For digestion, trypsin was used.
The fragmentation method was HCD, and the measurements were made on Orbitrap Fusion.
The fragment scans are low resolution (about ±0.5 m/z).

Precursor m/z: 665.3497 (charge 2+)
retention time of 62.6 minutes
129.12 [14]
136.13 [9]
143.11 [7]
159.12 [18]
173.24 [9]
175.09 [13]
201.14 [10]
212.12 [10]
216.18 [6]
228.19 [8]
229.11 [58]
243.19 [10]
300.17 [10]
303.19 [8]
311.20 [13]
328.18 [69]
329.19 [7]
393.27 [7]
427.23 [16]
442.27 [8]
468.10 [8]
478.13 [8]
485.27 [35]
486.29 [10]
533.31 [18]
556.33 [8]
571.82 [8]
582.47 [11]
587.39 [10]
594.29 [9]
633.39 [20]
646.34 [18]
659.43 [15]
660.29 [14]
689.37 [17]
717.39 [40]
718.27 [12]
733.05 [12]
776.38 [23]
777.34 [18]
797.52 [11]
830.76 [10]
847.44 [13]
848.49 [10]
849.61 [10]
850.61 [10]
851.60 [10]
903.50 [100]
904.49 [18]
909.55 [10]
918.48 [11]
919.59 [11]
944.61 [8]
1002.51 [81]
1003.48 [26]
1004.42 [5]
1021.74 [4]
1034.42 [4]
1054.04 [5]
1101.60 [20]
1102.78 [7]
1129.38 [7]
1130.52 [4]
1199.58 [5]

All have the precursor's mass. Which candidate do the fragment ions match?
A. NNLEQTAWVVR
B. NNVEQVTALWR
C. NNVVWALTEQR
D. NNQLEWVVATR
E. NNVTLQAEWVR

NNVVWALTEQR, option C.

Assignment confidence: 0.99
Ions assigned: 159.12 -> imm W | 175.09 -> y1 | 201.14 -> a2 | 212.12 -> b2-NH3 | 229.11 -> b2 | 300.17 -> a3 | 303.19 -> y2 | 311.20 -> b3-NH3 | 328.18 -> b3 | 427.23 -> b4 | 533.31 -> y4 | 646.34 -> y5 | 717.39 -> y6 | 718.27 -> y6 iso1 | 797.52 -> b7 | 903.50 -> y7 | 904.49 -> y7 iso1 | 1002.51 -> y8 | 1003.48 -> y8 iso1 | 1101.60 -> y9 | 1102.78 -> y9 iso1